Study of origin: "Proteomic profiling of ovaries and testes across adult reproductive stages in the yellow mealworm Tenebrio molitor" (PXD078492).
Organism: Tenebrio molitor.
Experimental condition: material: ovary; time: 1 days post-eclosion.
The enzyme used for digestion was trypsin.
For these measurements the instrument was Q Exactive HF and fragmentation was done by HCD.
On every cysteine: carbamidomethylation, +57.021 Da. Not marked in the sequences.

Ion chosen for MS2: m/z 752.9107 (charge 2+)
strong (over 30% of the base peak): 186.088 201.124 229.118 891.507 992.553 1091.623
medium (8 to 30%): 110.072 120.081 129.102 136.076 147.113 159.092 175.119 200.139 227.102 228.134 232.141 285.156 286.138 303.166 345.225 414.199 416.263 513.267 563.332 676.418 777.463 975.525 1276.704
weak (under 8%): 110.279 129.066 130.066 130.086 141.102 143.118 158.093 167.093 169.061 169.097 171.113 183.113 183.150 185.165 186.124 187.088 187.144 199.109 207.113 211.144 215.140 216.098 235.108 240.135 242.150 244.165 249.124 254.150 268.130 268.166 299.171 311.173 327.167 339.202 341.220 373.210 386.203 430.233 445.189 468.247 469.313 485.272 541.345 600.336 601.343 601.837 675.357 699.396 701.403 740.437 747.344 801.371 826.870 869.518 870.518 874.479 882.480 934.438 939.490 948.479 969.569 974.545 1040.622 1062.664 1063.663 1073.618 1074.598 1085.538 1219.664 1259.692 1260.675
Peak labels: 120.081: immonium F; 143.118: internal IG-CO; 158.093: y1-NH3; 171.113: internal IG; 175.119: y1; 186.088: internal GQ; 187.144: internal TI-CO; 200.139: internal QV-CO; 201.124: a2; 215.140: internal TI; 216.098: internal TN; 228.134: internal QV; 229.118: b2; 232.141: y2; 242.150: internal ALG; 268.130: b3-H2O; 285.156: internal GQV; 286.138: b3; 299.171: internal IGQ; 345.225: y3; 386.203: a4; 414.199: b4; 416.263: y4; 430.233: internal TNTI; 485.272: a5; 513.267: b5; 563.332: y5; 601.343: y11-H2O++; 601.837: y11-NH3++; 676.418: y6; 777.463: y7; 874.479: y8-NH3; 891.507: y8; 974.545: y9-H2O; 975.525: y9-NH3; 992.553: y9; 1073.618: y10-H2O; 1074.598: y10-NH3; 1091.623: y10; 1276.704: y12
Call: DIGQVTNTIFALGR
Estimated confidence: high
Next best: -
Mods: none
Mass error: +1.5 ppm
Share of listed intensity explained: 66%
Organism: Tenebrio molitor
Precursor neutral mass: 1503.807 Da